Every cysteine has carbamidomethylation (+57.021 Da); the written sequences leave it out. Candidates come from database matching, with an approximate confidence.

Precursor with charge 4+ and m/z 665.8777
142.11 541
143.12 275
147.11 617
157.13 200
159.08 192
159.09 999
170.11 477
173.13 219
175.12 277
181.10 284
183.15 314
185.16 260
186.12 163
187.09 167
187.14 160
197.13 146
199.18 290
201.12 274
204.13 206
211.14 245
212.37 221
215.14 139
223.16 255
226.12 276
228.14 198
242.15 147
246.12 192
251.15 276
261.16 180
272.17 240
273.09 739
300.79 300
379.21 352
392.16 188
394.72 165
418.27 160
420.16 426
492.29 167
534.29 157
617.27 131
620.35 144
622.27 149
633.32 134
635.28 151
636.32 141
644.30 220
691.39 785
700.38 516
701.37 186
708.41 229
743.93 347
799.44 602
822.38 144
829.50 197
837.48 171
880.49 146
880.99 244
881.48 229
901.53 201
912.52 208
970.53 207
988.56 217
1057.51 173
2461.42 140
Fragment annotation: 159.09 is immonium W, 691.39 is b6, 147.11 is y1, 379.21 is b3, 743.93 is y13 2+, 880.99 is y15 2+ isotope, 708.41 is y12 2+, 988.56 is b9, 901.53 is b8, 492.29 is b4, 394.72 is b7 2+, 242.15 is b2, 880.49 is y15 2+, 620.35 is b5
Proposed peptides:
#1 LQHIQAPLSWALVRPHIYGYAVK: confident, 99%
Modified residues: none
Chemical formula: C127H194N34O29
Matched intensity: 28%
Bond coverage: 11 of 22
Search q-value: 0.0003
From protein: Methyltransferase like 7A, isoform CRA_a (Mettl7a, A6KCI6)
Organism: Rattus norvegicus
Neutral mass: 2659.482 Da

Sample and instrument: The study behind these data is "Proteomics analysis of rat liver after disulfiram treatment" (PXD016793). The origin of the sample is Rattus norvegicus. Enzyme: trypsin. Measured on Q Exactive (HCD).